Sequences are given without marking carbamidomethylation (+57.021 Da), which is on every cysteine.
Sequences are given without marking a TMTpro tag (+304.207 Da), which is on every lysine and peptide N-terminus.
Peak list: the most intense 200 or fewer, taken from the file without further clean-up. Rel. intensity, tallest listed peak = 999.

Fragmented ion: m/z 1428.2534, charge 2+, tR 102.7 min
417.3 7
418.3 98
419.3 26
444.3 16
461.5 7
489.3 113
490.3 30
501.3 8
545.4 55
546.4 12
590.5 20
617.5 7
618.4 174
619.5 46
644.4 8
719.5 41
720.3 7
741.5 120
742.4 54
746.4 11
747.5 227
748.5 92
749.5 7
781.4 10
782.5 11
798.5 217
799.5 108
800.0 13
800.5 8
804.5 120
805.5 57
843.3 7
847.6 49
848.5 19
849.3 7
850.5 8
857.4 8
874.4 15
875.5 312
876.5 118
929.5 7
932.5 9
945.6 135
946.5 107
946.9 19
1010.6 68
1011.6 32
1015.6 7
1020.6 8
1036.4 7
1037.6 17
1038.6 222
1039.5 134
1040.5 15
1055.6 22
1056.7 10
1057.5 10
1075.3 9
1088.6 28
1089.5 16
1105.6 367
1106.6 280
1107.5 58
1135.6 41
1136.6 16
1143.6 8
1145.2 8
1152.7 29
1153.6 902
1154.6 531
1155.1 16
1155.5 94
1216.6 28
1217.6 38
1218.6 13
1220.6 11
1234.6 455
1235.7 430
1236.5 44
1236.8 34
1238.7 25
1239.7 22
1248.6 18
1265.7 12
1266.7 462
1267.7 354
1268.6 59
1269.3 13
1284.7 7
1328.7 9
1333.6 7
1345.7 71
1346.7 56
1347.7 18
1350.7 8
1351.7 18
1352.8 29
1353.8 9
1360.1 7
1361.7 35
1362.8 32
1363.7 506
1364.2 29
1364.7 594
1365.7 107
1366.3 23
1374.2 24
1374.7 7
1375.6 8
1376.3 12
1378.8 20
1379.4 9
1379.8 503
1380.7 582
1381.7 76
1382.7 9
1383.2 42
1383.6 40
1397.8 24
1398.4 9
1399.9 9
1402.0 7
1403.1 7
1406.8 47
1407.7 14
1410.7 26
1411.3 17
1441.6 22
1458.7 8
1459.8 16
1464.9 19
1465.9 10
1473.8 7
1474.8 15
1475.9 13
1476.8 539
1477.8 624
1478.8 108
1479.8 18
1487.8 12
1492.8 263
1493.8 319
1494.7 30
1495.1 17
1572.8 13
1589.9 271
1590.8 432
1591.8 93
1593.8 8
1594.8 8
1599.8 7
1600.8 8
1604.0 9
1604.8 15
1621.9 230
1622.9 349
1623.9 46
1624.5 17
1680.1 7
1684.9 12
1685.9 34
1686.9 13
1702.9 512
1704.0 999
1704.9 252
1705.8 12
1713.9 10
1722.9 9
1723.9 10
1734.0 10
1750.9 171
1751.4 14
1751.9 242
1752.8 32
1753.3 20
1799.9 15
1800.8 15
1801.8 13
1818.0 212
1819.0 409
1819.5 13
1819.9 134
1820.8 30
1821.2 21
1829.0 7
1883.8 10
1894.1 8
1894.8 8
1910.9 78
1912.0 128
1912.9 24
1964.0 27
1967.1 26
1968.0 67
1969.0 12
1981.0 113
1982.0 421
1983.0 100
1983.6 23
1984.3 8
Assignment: IAEEGAYDLLLEECFGPVTVVAR - 0.90
Mods: only the fixed ones; Chemical formula: C122[13C]7H204N28[15N]2O40S; Bonds covered: 17 of 22; Protein match: 2,5-dioxovalerate dehydrogenase (KY5_1790c, A0A291Q5J3); Position in protein: 342-364; Species: Streptomyces formicae; Neutral mass: 2854.492 Da; Order not fixed by the main ion series: P17-V18, T19-R23
Peak labels: 1153.6: b(8), 1476.8: y(13), 1154.6: b(8) iso1, 1702.9: y(15), 1363.7: y(12), 1379.8: b(10), 1266.7: b(9), 1234.6: y(11), 1235.7: y(11) iso1, 1105.6: y(10), 1267.7: b(9) iso1, 875.5: b(6), 1106.6: y(10) iso1, 1589.9: y(14), 1492.8: b(11), 1621.9: b(12), 747.5: b(4), 1038.6: b(7), 798.5: y(8), 1818.0: y(16), 618.4: b(3), 1750.9: b(13), 945.6: y(9), 1039.5: b(7) iso1, 741.5: y(7), 804.5: b(5), 876.5: b(6) iso1, 489.3: b(2), 1981.0: y(17), 799.5: y(8) iso1, 418.3: b(1), 748.5: b(4) iso1, 1910.9: b(14), 1345.7: y(12)-H2O, 1010.6: a(7), 805.5: b(5) iso1, 545.4: y(5), 742.4: y(7) iso1, 847.6: a(6), 619.5: b(3) iso1, 1135.6: b(8)-H2O, 719.5: a(4), 1217.6: y(11)-NH3, 1361.7: b(10)-H2O, 1685.9: y(15)-NH3, 1362.8: b(10)-H2O iso1, 490.3: b(2) iso1, 1088.6: y(10)-NH3, 1216.6: y(11)-H2O, 1964.0: y(17)-NH3, 419.3: b(1) iso1, 1238.7: a(9), 590.5: a(3), 1089.5: y(10)-NH3 iso1, 1136.6: b(8)-H2O iso1, 1218.6: y(11)-NH3 iso1, 1686.9: y(15)-NH3 iso1, 546.4: y(5) iso1

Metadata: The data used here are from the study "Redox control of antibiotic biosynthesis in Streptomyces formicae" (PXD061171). Source species: Streptomyces formicae. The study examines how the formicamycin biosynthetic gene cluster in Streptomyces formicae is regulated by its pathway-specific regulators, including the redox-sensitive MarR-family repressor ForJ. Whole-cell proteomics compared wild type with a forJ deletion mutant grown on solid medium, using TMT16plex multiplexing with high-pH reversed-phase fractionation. Recorded for this sample: material: whole-cell biomass; medium: SFM agar; time: 5 days growth. Digestion protease: trypsin. Fragmentation was carried out by CID, with Orbitrap Eclipse as the instrument. Fragments were measured at unit resolution, so match them within 0.5 m/z.